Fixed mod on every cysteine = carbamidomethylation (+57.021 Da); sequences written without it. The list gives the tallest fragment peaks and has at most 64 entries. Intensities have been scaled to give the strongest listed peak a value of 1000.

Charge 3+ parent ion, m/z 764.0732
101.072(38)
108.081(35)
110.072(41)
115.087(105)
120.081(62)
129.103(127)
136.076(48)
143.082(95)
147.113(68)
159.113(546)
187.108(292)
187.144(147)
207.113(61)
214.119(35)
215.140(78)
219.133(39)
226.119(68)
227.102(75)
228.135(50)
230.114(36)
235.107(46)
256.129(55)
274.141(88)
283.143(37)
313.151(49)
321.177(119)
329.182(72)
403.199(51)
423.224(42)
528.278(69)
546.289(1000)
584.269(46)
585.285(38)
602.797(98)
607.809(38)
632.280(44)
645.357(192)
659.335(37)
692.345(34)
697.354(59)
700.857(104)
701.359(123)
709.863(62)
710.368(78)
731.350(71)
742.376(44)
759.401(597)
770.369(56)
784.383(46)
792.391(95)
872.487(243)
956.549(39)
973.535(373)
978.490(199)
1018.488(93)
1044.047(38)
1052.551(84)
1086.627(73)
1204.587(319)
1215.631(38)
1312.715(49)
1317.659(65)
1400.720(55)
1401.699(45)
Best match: SVSFSLKNDPEITINVPQSSK, high, 99%
Formula: C100H164N26O35 | Theoretical neutral mass: 2289.1852 Da | Error: +5.5 ppm | Backbone bonds with an ion: 11 of 20 | Source protein: Origin recognition complex subunit 2 (ORC2, Q13416) | Position in protein: 120-140 | Taxon: Homo sapiens | Neutral mass: 2289.198 Da | Residues whose order the peaks leave open: S1-V2, F4-D9, P10-E11, P17-Q18
Fragment assignments:
imm(Q)	101.072
imm(F)	120.081
y_1-H2O	129.103
y_1	147.113
a_2	159.113
b_2	187.108
IT-CO internal	187.144
SF-CO internal	207.113
NV internal	214.119
IT internal	215.140
PQ internal	226.119
PE internal	227.102
IN internal	228.135
SF internal	235.107
b_3-H2O	256.129
b_3	274.141
PQS internal	313.151
y_3	321.177
TIN internal	329.182
b_4-H2O	403.199
y_5-H2O	528.278
y_5	546.289
b_11^2+	602.797
y_6	645.357
b_12^2+	659.335
b_13-H2O^2+	700.857
b_13-H2O^2+ M+1	701.359
b_13^2+	709.863
b_13^2+ M+1	710.368
y_7-NH3	742.376
y_7	759.401
y_8	872.487
y_9	973.535
b_9	978.490
y_19-NH3^2+	1044.047
y_19^2+	1052.551
y_10	1086.627
b_11	1204.587
y_12	1312.715
b_12	1317.659
b_13-H2O	1400.720
b_13-NH3	1401.699

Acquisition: The sample was prepared from Homo sapiens. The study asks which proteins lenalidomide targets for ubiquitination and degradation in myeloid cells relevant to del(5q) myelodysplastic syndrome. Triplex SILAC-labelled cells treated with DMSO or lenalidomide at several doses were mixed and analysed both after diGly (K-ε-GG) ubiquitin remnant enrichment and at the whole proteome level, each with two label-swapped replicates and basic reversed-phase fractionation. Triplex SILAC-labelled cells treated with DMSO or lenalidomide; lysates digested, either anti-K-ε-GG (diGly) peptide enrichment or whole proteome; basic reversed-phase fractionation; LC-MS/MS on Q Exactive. Recorded for this sample: extract: whole proteome; method: triplex SILAC (light/medium/heavy), basic reversed-phase fractionation, Q Exactive; silac mix: light DMSO, medium lenalidomide 1 uM, heavy lenalidomide 10 uM; fraction: 11. The peptides result from digestion with trypsin. Fragmentation | HCD.